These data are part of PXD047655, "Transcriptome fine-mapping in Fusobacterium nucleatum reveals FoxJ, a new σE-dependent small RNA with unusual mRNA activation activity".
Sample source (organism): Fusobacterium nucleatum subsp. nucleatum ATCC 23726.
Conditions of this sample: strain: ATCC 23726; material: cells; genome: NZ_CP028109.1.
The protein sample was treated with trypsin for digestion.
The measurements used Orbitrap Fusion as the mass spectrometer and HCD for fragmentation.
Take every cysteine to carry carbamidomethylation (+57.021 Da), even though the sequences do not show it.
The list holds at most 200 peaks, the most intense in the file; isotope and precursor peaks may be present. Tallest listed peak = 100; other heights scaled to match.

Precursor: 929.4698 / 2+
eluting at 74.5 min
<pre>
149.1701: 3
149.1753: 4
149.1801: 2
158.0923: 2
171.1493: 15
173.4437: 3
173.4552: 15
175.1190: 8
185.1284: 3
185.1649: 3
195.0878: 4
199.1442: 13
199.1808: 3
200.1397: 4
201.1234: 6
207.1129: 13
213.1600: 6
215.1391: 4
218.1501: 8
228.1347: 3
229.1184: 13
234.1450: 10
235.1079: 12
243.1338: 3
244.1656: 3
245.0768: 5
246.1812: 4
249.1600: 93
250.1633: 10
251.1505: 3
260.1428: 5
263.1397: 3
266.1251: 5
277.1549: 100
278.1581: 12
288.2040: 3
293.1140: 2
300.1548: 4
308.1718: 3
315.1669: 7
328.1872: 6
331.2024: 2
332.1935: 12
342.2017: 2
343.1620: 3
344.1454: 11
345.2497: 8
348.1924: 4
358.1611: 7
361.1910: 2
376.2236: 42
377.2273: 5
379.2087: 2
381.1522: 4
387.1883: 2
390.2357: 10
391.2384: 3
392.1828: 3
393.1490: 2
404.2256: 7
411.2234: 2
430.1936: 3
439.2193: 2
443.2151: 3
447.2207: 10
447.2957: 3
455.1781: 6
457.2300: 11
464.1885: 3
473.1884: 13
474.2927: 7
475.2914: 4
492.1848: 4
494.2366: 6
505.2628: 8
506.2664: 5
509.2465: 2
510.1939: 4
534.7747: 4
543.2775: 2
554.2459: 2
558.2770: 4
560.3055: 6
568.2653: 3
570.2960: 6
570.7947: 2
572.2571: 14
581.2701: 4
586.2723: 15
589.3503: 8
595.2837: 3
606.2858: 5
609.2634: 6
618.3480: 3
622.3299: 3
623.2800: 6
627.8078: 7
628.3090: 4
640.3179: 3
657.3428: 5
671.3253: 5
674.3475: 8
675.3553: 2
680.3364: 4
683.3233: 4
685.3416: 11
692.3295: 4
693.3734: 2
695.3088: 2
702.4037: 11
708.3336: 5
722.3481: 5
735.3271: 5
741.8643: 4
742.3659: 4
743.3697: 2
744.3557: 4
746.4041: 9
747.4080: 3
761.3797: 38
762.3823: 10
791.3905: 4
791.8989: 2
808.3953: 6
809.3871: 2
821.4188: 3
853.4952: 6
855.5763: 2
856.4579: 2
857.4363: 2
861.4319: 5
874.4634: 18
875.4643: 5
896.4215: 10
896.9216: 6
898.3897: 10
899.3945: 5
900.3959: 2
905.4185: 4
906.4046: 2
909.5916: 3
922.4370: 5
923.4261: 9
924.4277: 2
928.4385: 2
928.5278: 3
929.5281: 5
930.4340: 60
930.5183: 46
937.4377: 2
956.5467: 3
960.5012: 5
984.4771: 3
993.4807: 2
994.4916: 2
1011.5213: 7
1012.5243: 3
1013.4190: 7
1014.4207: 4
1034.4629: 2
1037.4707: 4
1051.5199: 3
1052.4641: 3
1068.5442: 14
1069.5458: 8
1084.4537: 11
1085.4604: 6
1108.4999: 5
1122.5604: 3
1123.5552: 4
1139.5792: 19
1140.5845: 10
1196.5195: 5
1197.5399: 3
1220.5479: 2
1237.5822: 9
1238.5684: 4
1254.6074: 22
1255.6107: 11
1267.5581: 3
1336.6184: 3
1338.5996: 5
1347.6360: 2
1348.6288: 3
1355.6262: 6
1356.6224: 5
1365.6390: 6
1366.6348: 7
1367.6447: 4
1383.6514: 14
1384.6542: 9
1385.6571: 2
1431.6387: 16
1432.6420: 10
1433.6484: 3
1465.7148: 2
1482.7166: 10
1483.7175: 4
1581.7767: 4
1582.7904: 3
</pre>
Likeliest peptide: YIVVEN(deam)AGHISNLDNAK, probability 0.99
Molecular formula: C81H128N22O28; Calculated monoisotopic mass: 1856.9268 Da; Precursor error: -1.0 ppm; Matched intensity: 51%; Bonds covered: 14 of 16; From protein: Hydrolase, alpha/beta domain protein (HMPREF0397_0973, D5RCN8); Protein positions: 232-248; Species: Fusobacterium nucleatum; Measured neutral mass: 1856.925 Da; Order not fixed by the main ion series: Y1-I2, A16-K17
Ions assigned: 171.1493 (int. VV-CO), 185.1649 (int. IV-CO), 195.0878 (int. GH), 199.1442 (int. VV), 200.1397 (y2-H2O), 201.1234 (y2-NH3), 213.1600 (int. IV), 218.1501 (y2), 228.1347 (int. NL), 229.1184 (int. VE), 245.0768 (int. EN(deam)), 249.1600 (a2), 250.1633 (a2 iso1), 251.1505 (int. HI), 266.1251 (int. AGH), 277.1549 (b2), 278.1581 (b2 iso1), 308.1718 (int. GHI), 315.1669 (y3-NH3), 328.1872 (int. VVE), 332.1935 (y3), 343.1620 (int. NLD), 344.1454 (int. VEN(deam)), 376.2236 (b3), 377.2273 (b3 iso1), 379.2087 (int. AGHI), 381.1522 (int. N(deam)AGH), 430.1936 (y4-NH3), 443.2151 (int. VVEN(deam)), 447.2207 (y4), 534.7747 (y10++), 543.2775 (y5-NH3), 560.3055 (y5), 570.2960 (y11++), 570.7947 (y11++ iso1), 627.8078 (y12++), 628.3090 (y12++ iso1), 674.3475 (y6), 675.3553 (y6 iso1), 683.3233 (y13-H2O++), 692.3295 (y13++), 741.8643 (y14++), 742.3659 (y14++ iso1), 744.3557 (y7-NH3), 761.3797 (y7), 762.3823 (y7 iso1), 791.3905 (y15++), 791.8989 (y15++ iso1), 856.4579 (y8-H2O), 857.4363 (y8-NH3), 874.4634 (y8), 875.4643 (y8 iso1), 984.4771 (b9), 994.4916 (y9-NH3), 1011.5213 (y9), 1012.5243 (y9 iso1), 1051.5199 (y10-NH3), 1068.5442 (y10), 1069.5458 (y10 iso1), 1122.5604 (y11-NH3), 1123.5552 (y11-NH3 iso1), 1139.5792 (y11), 1140.5845 (y11 iso1), 1237.5822 (y12-NH3), 1254.6074 (y12), 1255.6107 (y12 iso1), 1365.6390 (y13-H2O), 1366.6348 (y13-NH3), 1367.6447 (y13-NH3 iso1), 1383.6514 (y13), 1384.6542 (y13 iso1), 1385.6571 (y13 iso2), 1482.7166 (y14), 1483.7175 (y14 iso1), 1581.7767 (y15), 1582.7904 (y15 iso1)